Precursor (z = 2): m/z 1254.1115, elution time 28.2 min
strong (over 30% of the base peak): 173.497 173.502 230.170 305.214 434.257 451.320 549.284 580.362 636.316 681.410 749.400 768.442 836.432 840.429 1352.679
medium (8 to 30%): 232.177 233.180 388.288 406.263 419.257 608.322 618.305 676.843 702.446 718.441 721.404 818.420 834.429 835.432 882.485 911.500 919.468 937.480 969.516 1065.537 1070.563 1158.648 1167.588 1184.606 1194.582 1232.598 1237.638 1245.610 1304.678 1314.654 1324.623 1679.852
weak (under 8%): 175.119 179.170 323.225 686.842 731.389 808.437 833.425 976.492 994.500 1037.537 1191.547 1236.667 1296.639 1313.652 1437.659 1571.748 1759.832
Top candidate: [+304.2071]-EDSLSTGAEENTSNSTEK[+304.2071]
Match confidence: 0.99
Mods: a TMTpro tag on the N-terminus and a TMTpro tag on K18 | Molecular formula: C89[13C]14H169N23[15N]4O44 | Theoretical neutral mass: 2506.2168 Da | Precursor error: -3.3 ppm | Explained intensity: 64% | Bond coverage: 17 of 17 | Protein match: Isoform 3 of Breast carcinoma-amplified sequence 1 homolog (Bcas1, Q3ZB98-3) | Protein positions: 429-446 | Precursor neutral mass: 2506.208 Da | Order taken from the database: none
Assignments:
549.284  b2
451.320  y1
636.316  b3
749.400  b4
434.257  b1
305.214  tag ion
580.362  y2
768.442  y4
836.432  b5
681.410  y3
721.404  a4
969.516  y6
1245.610  precursor-NH3++
1065.537  b8
919.468  b6-H2O
882.485  y5
1194.582  b9
818.420  b5-H2O
937.480  b6
1070.563  y7
608.322  a3
1184.606  y8
406.263  a1
618.305  b3-H2O
1167.588  y8-NH3
1314.654  y9 M+1
994.500  b7
731.389  b4-H2O
976.492  b7-H2O
808.437  a5
1037.537  a8
1313.652  y9
1437.659  b11

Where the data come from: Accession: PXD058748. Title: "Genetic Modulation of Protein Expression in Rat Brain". The sample was sourced from Rattus norvegicus. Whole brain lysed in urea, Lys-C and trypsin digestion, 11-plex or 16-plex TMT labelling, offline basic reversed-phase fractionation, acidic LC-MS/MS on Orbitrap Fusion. Sample conditions: material: whole brain. Enzymatic digestion was performed using trypsin. The fragmentation method was HCD, and the measurements were made on Orbitrap Fusion.